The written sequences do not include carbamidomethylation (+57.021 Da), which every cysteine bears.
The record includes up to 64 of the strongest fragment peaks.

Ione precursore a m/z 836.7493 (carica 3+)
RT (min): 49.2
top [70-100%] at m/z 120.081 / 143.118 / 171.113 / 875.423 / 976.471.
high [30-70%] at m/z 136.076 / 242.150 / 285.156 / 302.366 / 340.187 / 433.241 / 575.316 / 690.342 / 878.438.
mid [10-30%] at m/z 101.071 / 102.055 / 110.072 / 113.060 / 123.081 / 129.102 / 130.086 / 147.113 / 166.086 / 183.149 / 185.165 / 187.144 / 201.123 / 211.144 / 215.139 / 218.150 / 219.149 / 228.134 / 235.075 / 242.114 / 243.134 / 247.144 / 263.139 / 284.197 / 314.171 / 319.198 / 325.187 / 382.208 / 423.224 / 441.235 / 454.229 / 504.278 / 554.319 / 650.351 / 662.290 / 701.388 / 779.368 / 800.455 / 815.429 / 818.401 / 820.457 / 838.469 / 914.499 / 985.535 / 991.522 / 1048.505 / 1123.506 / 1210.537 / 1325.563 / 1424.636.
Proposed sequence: AVNPIETLFVVDSM[Oxidation]TGQDAANTAK
ID confidence: very strong
Alternative assignments: -
PTMs: oxidation on M14; Precursor mass error: +1.9 ppm; Cleavages seen: 19 of 23; Protein match: Signal recognition particle protein (ffh, A0AAP3HFS4); Organism: Legionella pneumophila
Annotation:
143.12  a2
171.11  b2
976.47  y10
875.42  y9
120.08  imm(F)
285.16  b3
690.34  y7
575.32  y6
433.24  y4
340.19  PIE internal
319.20  y3
1325.56  y13
985.54  b9
504.28  y5
701.39  PIETLF internal
183.15  PI-28 internal
201.12  y2-17
838.47  b8
215.14  TL internal
147.11  y1
218.15  y2
1424.64  y14
129.10  y1-18
441.24  PIET internal
243.13  IE internal
211.14  PI internal
454.23  NPIE internal
554.32  PIETL internal
818.40  y8
1210.54  y12
820.46  b8-18
102.06  imm(E)
325.19  NPI internal
1123.51  y11
187.14  TL-28 internal
314.17  VVD internal
101.07  imm(Q)
247.14  FV internal
382.21  b4
235.08  SM[Oxidation] internal
219.15  FV-28 internal
130.09  y1-17

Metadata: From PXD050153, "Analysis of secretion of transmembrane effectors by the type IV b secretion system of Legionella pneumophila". Sample from Legionella pneumophila. Sucrose gradient membrane fractionation into 12 fractions, optional 8 M urea extraction, SDS-PAGE, in-gel trypsin/chymotrypsin digestion; Easy-nLC 1200 reversed phase 57 or 87 min gradient, Q Exactive HF data-dependent HCD. Cleavage enzyme: trypsin. The fragments were produced by HCD.